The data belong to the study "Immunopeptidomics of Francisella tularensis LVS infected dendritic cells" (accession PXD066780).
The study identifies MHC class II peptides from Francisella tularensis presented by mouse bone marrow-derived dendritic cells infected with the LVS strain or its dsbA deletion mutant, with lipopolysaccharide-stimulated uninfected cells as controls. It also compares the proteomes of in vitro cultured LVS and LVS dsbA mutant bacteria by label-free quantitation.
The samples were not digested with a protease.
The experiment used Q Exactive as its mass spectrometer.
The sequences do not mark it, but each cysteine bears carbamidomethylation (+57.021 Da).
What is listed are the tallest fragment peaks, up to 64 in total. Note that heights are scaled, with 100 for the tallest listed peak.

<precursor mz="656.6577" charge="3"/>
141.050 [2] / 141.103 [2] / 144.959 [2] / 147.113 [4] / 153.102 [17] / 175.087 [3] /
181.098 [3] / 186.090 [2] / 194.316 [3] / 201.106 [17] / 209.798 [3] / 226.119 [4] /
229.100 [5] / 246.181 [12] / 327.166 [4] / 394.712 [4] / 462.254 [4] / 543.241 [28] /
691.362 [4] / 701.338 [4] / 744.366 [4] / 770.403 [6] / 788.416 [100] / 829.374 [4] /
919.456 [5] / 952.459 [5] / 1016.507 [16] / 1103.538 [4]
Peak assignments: y1 at 147.113, y2 at 246.181, y4 at 462.254, y6 at 691.362, y7 at 788.416, y7^2+ at 394.712, y8 at 919.456, y9 at 1016.507, y10 at 1103.538, b8 at 952.459, y7-H2O at 770.403, internal PM-CO at 201.106, internal PM at 229.100, internal PTQ at 327.166, internal PTQTD at 543.241
Suggested sequence: INM(ox)KQYASPMPTQTDVK - 0.99
Mods: oxidation on M3 | Calculated monoisotopic mass: 1966.9492 Da | Intensity explained: 80% | Cleavages seen: 8 of 16 | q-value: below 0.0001 | Protein: EH domain-binding protein 1 (Ehbp1, Q69ZW3) | Protein positions: 119-135 | Order taken from the database: I1-A7, T12-Q13, T14-D15